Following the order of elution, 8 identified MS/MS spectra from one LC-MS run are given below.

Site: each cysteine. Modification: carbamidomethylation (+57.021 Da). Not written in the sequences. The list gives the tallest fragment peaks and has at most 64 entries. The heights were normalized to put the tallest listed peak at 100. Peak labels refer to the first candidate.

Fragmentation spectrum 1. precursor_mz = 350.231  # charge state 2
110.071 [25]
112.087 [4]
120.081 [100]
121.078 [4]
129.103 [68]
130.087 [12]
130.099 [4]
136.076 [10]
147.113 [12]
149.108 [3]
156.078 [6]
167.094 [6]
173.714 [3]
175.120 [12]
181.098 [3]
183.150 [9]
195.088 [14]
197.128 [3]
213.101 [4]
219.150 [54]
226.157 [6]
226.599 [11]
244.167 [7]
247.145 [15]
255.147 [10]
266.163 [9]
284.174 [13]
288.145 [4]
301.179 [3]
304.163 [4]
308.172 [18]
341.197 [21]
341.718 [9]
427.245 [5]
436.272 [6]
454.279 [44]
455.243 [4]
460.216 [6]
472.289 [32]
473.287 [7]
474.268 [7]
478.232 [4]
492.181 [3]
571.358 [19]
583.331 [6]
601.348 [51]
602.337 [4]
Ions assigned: 147.11 = y1, 571.36 = y6, 226.16 = b2, 129.10 = y1-18, 130.09 = y1-17, 341.72 = parent-17(2+)
Assignment: KPAKGAK
Match probability: 0.90
Alternatives: none
Order taken from the database: A3-A6

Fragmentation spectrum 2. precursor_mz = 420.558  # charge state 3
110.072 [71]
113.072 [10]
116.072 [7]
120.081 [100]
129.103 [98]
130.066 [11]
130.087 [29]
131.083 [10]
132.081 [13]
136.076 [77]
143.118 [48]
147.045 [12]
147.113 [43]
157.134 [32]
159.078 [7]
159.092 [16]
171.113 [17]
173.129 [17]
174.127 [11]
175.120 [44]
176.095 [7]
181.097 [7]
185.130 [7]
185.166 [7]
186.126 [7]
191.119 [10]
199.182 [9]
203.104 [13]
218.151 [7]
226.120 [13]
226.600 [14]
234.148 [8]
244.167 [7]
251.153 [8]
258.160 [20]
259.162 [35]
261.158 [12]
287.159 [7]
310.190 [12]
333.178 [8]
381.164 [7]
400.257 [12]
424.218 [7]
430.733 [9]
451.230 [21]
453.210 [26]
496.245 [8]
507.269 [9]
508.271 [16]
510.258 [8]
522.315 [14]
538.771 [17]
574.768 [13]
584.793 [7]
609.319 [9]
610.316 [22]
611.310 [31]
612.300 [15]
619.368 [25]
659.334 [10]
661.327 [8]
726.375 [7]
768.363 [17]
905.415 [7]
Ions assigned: 175.12 = y1, 451.23 = y3, 226.12 = y3(2+), 768.36 = y6, 199.18 = a2, 110.07 = immonium H, 120.08 = immonium F
Assignment: LIHQM[+15.9949]AVFER
Match probability: 0.85
Alternatives: none
Order taken from the database: L1-Q4, M5-V7, F8-E9

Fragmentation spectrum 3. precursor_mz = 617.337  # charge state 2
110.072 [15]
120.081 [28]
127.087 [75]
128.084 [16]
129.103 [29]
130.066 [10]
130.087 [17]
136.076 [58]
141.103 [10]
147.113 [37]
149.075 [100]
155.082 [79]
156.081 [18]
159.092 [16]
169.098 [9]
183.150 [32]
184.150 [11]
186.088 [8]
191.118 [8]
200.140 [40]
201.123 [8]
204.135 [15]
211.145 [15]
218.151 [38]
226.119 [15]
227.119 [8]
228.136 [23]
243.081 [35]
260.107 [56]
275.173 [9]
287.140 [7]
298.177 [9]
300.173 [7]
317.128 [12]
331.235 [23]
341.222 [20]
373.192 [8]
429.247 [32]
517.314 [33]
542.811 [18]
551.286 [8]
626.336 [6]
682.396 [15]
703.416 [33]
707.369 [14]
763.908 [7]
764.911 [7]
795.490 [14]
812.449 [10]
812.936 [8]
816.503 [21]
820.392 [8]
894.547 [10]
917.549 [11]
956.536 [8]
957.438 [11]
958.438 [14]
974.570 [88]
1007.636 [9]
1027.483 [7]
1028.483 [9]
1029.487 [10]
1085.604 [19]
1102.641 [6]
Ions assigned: 147.11 = y1, 218.15 = y2, 331.24 = y3, 517.31 = y4, 703.42 = y6, 816.50 = y7, 917.55 = y8, 974.57 = y9, 260.11 = b2, 317.13 = b3, 129.10 = y1-18, 130.09 = y1-17, 200.14 = y2-18, 201.12 = y2-17, 1085.60 = y10-17, 542.81 = y10-18(2+), 243.08 = b2-17, 159.09 = immonium W
Assignment: MQGTLSVWLAK
Match probability: 0.99
Alternatives: none
Order taken from the database: M1-Q2, S6-V7
Probably mixed in: NILVIGPVPGQK, charge 2, m/z 617.88; its peaks: 228.14 = b2, 275.17 = y2, 341.22 = b3, 429.25 = y4, 682.40 = y7, 894.55 = y9

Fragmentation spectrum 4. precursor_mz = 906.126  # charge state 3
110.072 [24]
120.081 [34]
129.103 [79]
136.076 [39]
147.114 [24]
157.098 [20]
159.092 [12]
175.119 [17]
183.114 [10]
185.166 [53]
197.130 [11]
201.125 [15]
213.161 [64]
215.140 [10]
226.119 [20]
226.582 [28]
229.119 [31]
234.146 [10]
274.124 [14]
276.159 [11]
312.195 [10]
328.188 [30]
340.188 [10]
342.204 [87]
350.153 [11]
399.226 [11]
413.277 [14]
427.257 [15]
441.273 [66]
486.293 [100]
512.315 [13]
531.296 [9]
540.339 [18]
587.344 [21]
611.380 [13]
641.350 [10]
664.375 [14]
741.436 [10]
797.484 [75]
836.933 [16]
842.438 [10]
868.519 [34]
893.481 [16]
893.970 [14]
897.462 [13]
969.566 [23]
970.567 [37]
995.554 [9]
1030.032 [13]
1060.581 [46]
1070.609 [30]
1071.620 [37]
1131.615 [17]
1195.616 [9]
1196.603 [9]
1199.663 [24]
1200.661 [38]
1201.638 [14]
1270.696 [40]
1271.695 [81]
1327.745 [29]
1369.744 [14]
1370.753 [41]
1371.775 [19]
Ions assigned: 147.11 = y1, 234.15 = y2, 1060.58 = y9, 1131.62 = y10, 1327.75 = y12, 664.38 = y12(2+), 836.93 = y15(2+), 893.48 = y16(2+), 1030.03 = y18(2+), 157.10 = b2, 201.13 = y4-17(2+), 226.12 = b3-18, 129.10 = a2, 136.08 = immonium Y
Assignment: GVSDGELCIISEEPVAPYERPALSK
Match probability: 0.90
Alternatives: none
Order taken from the database: G1-V2, S3-L7, C8-I9, S11-E13, P14-V15, P17-L23
Probably mixed in: IVEVVAETTAPLTPIEK, charge 2, m/z 905.52; its peaks: 213.16 = b2, 342.20 = b3, 441.27 = b4, 486.29 = y4, 540.34 = b5, 587.34 = y5, 611.38 = b6, 797.48 = y7, 868.52 = y8, 969.57 = y9, 1070.61 = y10, 1199.66 = y11, 1270.70 = y12

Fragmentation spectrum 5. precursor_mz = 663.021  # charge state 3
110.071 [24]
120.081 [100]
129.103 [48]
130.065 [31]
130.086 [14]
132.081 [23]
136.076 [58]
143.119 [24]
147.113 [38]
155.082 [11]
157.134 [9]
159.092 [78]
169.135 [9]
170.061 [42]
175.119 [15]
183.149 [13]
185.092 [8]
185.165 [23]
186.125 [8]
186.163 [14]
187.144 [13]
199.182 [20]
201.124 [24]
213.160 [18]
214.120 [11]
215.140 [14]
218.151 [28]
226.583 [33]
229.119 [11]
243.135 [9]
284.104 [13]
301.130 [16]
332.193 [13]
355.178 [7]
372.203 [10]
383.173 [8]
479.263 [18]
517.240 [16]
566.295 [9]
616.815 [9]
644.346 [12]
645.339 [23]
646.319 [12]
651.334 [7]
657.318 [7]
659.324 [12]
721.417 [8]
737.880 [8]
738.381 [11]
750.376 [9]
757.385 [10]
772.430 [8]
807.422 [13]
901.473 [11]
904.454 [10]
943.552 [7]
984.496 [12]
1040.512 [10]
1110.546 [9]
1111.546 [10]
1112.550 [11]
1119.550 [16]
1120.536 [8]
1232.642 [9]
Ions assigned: 147.11 = y1, 218.15 = y2, 757.39 = y7, 904.45 = y8, 1119.55 = y10, 1232.64 = y11, 616.82 = y11(2+), 737.88 = y13(2+), 301.13 = b3, 129.10 = y1-18, 130.09 = y1-17, 201.12 = y2-17, 214.12 = internal-GGV, 110.07 = immonium H, 120.08 = immonium F, 159.09 = immonium W, 738.38 = y13(2+) M+1
Assignment: WGGVLLELSQFHSISDAK
Match probability: 0.90
Alternatives: none
Order taken from the database: W1-G3, V4-L5, L6-E7, S9-Q10, H12-D16

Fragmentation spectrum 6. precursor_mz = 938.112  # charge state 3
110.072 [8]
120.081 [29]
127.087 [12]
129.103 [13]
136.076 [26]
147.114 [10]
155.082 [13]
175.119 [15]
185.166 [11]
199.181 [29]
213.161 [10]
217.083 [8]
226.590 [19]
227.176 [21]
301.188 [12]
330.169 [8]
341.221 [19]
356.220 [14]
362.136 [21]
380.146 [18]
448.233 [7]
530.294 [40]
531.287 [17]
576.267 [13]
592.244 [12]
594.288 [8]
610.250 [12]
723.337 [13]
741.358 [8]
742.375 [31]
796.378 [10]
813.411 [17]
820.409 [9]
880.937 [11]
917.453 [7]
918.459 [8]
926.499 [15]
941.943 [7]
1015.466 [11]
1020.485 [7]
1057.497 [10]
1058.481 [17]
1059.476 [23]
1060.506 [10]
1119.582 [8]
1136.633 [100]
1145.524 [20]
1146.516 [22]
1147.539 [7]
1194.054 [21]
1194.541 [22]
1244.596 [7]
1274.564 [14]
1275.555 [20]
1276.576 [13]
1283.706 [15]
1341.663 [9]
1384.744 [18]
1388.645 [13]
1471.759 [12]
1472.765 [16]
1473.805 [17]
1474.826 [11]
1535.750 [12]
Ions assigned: 175.12 = y1, 448.23 = y3, 1020.49 = y8, 227.18 = b2, 356.22 = b3, 1060.51 = b9, 1147.54 = b10, 796.38 = y14-17(2+), 199.18 = a2, 120.08 = immonium F
Assignment: LLEAPMEFESGGEFGVVEAEKDWSR
Match probability: 0.90
Alternatives: none
Order taken from the database: A4-E9, G11-V17, E18-D22, W23-S24
Probably mixed in: YSEITFPILAPDPATNK, charge 2, m/z 939.00; its peaks: 147.11 = y1, 380.15 = b3, 530.29 = y5, 742.38 = y7, 813.41 = y8, 926.50 = y9, 1136.63 = y11, 1283.71 = y12

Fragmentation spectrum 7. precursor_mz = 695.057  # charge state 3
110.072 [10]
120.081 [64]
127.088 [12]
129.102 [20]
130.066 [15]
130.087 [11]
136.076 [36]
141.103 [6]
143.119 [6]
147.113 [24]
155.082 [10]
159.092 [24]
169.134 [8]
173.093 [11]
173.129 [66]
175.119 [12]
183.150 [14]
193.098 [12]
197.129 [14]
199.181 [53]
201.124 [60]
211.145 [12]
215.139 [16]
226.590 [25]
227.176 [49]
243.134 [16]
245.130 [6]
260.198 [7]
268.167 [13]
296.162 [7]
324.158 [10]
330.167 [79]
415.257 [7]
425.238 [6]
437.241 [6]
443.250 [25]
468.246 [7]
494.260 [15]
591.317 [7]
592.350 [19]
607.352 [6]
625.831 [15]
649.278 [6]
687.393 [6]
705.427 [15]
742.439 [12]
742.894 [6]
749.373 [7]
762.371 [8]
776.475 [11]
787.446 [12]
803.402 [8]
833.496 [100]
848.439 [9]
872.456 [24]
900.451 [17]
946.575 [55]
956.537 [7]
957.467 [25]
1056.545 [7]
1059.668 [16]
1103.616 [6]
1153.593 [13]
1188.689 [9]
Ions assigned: 147.11 = y1, 468.25 = y4, 803.40 = y7, 900.45 = y8, 957.47 = y9, 1056.55 = y10, 1153.59 = y11, 625.83 = y12(2+), 872.46 = y17(2+), 227.18 = b2, 129.10 = y1-18, 130.09 = y1-17, 199.18 = a2, 268.17 = internal-LGP, 324.16 = internal-PPE, 437.24 = internal-IPPE, 494.26 = internal-PPELG, 591.32 = internal-PPELGP, 120.08 = immonium F
Assignment: IIIPPELGPPVGPSTFFSSK
Match probability: 0.99
Alternatives: none
Order taken from the database: P4-G8, S14-F16, F17-S19

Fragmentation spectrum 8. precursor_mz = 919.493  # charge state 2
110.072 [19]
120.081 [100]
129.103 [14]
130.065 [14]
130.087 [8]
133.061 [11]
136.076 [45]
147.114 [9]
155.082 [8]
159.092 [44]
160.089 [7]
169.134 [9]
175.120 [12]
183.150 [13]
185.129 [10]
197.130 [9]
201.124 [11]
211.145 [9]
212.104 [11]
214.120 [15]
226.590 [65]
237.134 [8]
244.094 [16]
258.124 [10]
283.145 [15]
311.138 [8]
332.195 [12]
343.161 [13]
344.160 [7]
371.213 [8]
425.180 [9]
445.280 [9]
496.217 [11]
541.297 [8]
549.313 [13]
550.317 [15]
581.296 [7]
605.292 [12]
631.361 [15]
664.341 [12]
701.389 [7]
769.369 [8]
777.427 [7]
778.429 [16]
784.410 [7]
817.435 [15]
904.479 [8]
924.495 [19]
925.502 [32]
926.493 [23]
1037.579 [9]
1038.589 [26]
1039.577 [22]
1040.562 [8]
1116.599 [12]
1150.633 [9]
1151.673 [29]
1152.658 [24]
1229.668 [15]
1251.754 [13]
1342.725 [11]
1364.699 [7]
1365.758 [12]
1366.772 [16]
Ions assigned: 147.11 = y1, 332.20 = y3, 445.28 = y4, 631.36 = y5, 817.44 = y6, 1116.60 = y9, 1229.67 = y10, 311.14 = b2, 425.18 = b3, 496.22 = b4, 129.10 = y1-18, 130.09 = y1-17, 283.15 = a2, 120.08 = immonium F, 136.08 = immonium Y, 159.09 = immonium W
Assignment: FYNALLDALWWLGQK
Match probability: 0.99
Alternatives: none
Order taken from the database: F1-Y2, D7-L9, G13-Q14

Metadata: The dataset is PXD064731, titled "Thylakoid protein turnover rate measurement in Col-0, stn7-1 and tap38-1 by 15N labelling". Source species: Arabidopsis thaliana. Experimental condition: strain: Col-0; genotype: wild type; treatment: 15N metabolic labelling. Digestion enzyme: trypsin. Setup: Orbitrap Exploris 240, HCD.